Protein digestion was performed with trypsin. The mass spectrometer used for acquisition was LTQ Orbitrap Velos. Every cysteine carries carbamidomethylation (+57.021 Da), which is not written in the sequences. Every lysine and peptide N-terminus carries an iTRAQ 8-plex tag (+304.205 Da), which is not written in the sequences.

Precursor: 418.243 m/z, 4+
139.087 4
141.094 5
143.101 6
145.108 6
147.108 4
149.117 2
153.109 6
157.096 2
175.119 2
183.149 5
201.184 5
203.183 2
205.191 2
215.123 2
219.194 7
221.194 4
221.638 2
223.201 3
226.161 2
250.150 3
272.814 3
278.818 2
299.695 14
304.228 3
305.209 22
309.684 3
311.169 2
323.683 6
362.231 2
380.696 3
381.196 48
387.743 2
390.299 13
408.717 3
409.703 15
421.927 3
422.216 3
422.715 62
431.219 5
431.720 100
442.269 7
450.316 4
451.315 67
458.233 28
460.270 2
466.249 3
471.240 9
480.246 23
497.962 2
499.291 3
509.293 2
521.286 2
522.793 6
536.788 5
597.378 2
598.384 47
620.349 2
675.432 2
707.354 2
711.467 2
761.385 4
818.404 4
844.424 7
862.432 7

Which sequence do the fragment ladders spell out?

Given a precursor m/z of 418.243 and a charge of 4+, the neutral mass equals 1668.943 Da.

The y-ion series, read from the C-terminus, with a start of 19.018 (water plus a proton):
y1 451.315: +432.297 = K(+304.21)
y2 598.384: +147.069 = F
y3 711.467: +113.083 = L/I
Interval from the last y ion to the full peptide (MH+): 958.48 = unidentified residues

Stepping through the b ions from the N-terminus, beginning from a proton (1.007):
b1 442.269: +441.262 = H with the terminal +304.21
b2 499.291: +57.022 = G
b4 761.385: +262.094 = a mass that would fit D + F, or M + M
b5 862.432: +101.047 = T

The complement of y 711.467 lies 97.06 from b 862.432: P

Combined: HG(262.094 Da)TPLFK. These steps give only the mass of each gap. Read L as L or I.

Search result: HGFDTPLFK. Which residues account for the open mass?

The gap of 262.094 is FD, calculated 262.095.
The peptide's calculated mass is 1668.945 Da.

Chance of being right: 99%
Fragment matches:
y1	451.315
y1^2	226.161
y2	598.384
y2^2	299.695
y3	711.467
b1	442.269
b1^2	221.638
b2	499.291
b2^2	250.150
b3^2	323.683
b4	761.385
b4^2	381.196
b5	862.432
b5^2	431.720
b6^2	480.246
b7^2	536.788
b5-H2O	844.424
b5-H2O^2	422.715
b6-H2O^2	471.240
intact tag	305.209